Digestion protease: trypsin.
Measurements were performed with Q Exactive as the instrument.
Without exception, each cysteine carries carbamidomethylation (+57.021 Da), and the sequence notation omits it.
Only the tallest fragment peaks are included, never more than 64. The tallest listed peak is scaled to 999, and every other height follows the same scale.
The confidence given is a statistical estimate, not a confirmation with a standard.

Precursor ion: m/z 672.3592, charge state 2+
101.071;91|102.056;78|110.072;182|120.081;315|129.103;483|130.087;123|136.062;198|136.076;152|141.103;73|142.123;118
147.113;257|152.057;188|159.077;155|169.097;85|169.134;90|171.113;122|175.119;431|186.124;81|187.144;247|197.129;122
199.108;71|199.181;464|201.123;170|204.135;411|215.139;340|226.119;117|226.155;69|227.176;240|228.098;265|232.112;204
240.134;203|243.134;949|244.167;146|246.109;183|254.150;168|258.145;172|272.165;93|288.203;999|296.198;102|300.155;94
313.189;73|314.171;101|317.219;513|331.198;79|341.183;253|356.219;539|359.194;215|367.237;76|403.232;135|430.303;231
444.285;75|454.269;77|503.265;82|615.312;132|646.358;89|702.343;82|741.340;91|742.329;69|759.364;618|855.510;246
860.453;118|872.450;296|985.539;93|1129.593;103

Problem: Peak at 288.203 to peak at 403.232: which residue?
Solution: Peak-to-peak difference 115.029; matches aspartate (D), residue mass 115.027.

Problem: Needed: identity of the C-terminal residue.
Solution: Arginine (R).

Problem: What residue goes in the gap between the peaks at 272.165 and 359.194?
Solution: Between the peaks lies a gap of 87.029, matching serine (S), for which the residue mass is 87.032.

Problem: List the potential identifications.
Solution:
  LTGSLIGSPDDIR (confidence 99%)

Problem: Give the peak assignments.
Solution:
- 175.119: y1
- 187.144: a2
- 197.129: b2-H2O
- 215.139: b2
- 228.098: internal-TGS-H2O
- 240.134: internal-GSL-H2O
- 244.167: a3
- 246.109: internal-TGS
- 254.150: b3-H2O
- 258.145: internal-GSL
- 272.165: b3
- 288.203: y2
- 331.198: a4
- 341.183: b4-H2O
- 359.194: b4
- 403.232: y3
- 454.269: b5-H2O
- 615.312: y5
- 702.343: y6
- 742.329: y7-NH3
- 759.364: y7
- 872.450: y8
- 985.539: y9
- 1129.593: y11

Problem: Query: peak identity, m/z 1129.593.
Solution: m/z 1129.593: y11, the last 11 residues (GSLIGSPDDIR), charge 1+.

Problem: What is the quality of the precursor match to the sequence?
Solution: From the calculated m/z, 672.3619, an error of -4.0 ppm follows.

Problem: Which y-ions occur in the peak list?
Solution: y1, y2, y3, y5, y6, y7, y8, y9 and y11.

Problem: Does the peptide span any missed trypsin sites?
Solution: Zero.